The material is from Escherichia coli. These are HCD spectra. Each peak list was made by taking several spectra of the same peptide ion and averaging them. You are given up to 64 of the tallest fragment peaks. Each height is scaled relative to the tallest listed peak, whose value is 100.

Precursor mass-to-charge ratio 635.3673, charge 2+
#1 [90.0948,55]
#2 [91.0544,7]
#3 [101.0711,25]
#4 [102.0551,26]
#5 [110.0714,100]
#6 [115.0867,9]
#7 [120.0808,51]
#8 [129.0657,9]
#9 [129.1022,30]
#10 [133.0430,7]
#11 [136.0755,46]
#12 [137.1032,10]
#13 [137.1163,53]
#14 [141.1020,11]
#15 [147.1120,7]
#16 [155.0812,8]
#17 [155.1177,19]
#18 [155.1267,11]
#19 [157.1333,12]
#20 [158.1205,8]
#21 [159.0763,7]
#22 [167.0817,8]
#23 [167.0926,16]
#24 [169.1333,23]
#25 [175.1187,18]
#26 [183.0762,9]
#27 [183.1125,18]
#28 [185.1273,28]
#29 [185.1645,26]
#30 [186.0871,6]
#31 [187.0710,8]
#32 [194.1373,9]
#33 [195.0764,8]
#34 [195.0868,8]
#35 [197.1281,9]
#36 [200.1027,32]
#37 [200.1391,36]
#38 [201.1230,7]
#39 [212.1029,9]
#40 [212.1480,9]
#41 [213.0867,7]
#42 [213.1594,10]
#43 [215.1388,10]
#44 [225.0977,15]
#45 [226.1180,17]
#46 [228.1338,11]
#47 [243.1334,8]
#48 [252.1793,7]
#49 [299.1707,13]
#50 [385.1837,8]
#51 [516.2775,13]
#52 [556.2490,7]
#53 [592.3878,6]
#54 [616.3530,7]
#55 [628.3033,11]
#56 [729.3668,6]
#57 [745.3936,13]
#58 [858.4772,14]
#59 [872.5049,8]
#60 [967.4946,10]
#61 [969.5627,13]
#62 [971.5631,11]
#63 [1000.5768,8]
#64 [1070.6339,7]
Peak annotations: 175.1187: y1 | 616.3530: y5 | 745.3936: y6 | 858.4772: y7 | 971.5631: y8 | 1070.6339: y9 | 200.1027: b2 | 299.1707: b3 | 183.0762: b2-NH3 | 101.0711: imm(Q) | 102.0551: imm(E)
What it could be:
- AQVIIEQANKR 0.90
Elemental formula: C54H96N18O17; Calculated monoisotopic mass: 1268.7201 Da; Cleavages seen: 6 of 10; Protein: ATP synthase subunit b (atpF, P0ABA0); Protein's organism: Escherichia coli